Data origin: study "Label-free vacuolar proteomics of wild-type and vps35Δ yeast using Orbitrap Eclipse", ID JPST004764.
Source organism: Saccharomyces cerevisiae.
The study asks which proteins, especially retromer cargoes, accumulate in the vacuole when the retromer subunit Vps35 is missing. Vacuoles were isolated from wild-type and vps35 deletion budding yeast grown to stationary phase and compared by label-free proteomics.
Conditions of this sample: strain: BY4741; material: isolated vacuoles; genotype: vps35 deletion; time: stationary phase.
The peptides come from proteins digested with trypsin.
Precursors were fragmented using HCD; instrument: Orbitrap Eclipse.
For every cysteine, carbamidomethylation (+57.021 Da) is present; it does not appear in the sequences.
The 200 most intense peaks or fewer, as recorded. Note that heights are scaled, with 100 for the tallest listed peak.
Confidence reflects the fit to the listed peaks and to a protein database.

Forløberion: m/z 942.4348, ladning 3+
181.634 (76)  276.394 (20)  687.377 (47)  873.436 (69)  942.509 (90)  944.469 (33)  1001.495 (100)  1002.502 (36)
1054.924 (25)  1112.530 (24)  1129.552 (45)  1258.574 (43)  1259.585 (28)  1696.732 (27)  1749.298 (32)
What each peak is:
- 687.377: y_6
- 873.436: y_8 +GE
- 944.469: y_9 +A
- 1001.495: y_10 +G
- 1129.552: y_11 +Q
- 1696.732: b_15
- 1112.530: y_11-NH3
- 1002.502: y_10 isotope
Rank 1: SADYGRPSLDYDNLEQGAGEANIVDR
Est. probability: 60%